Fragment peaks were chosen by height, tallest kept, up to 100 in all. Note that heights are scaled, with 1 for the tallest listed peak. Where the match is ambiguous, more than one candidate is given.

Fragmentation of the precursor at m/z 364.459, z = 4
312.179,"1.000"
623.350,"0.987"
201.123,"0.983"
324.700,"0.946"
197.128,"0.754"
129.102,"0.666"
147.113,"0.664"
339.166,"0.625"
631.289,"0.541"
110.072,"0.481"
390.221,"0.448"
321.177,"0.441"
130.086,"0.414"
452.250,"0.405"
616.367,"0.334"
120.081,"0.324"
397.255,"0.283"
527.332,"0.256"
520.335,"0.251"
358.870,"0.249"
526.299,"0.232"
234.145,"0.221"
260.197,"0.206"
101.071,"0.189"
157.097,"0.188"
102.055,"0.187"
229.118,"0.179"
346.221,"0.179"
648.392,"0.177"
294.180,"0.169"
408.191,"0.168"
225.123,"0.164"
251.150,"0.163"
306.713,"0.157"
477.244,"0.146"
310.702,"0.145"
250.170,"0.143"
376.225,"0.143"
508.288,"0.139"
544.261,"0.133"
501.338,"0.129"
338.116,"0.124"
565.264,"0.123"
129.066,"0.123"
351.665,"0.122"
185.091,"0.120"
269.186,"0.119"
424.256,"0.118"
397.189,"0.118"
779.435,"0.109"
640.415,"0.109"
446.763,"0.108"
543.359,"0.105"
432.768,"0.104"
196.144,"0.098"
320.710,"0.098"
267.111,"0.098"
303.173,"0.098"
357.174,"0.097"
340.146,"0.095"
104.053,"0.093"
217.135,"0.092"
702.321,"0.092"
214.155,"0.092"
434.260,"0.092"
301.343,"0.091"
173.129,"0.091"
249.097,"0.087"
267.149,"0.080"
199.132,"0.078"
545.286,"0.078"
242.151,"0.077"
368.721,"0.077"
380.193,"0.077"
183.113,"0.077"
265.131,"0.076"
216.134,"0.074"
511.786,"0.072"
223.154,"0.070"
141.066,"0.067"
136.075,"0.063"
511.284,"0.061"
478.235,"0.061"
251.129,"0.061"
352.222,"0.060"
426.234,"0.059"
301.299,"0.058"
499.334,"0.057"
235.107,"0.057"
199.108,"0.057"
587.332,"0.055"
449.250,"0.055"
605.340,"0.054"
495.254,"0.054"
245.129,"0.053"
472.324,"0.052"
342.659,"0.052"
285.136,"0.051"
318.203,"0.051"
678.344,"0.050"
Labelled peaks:
y1 +K 147.113
y2 +S 234.145
y3 +S 321.177
y4 +L 434.260
b4 520.335
b5 +Q 648.392
b5++ 324.700
b6 +M 779.435
b6++ 390.221
b7++ +I 446.763
b8++ +E 511.284
y1-H2O 129.102
y1-NH3 130.086
y2-H2O 216.134
Imm-Q 101.071
Imm-E 102.055
Imm-M 104.053
Imm-H 110.072
b8++ M+1 511.786
Top hit: LRLHQMIELSSK
Confidence: confident, 99%
Molecular formula: C63H111N19O18S; Calculated mass: 1453.8075 Da; Share of listed intensity explained: 29%; From protein: Heat shock 70 kDa protein 12A (Hspa12a, Q8K0U4); Taxon: Mus musculus
Likely co-fragmented peptide: QLDLPEHLK (3+), giving b2 242.151, y2 260.197, b3 357.174, y3 397.255, y4 526.299, y5 623.350

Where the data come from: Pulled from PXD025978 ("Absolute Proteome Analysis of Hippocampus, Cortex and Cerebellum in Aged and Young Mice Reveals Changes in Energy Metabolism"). The sample was taken from Mus musculus. Sample conditions: strain: C57BL/10J; extract: SDS lysate, MED FASP LysC and trypsin digest. Proteolysis: trypsin. Instrument = Q Exactive HF; fragmentation = HCD.